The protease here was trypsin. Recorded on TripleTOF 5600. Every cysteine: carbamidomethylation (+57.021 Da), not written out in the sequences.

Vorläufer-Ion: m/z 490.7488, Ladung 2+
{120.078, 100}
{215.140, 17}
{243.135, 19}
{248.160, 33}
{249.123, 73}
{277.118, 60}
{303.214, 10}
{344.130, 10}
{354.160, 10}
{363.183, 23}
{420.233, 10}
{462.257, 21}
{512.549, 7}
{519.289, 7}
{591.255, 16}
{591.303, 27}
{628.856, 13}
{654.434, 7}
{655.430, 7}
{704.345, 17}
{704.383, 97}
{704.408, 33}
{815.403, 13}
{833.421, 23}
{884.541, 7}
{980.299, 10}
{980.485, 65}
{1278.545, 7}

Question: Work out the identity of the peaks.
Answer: y2 = 248.160; y3 = 363.183; y4 = 462.257; y5 = 591.303; y6 = 704.383; y7 = 833.421; b2 = 277.118; y7-H2O = 815.403; a2 = 249.123; prec = 980.485; int(EI-CO) = 215.140; int(EI) = 243.135; immonium F = 120.078

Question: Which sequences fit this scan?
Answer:
1) FEIEVDTK - 99%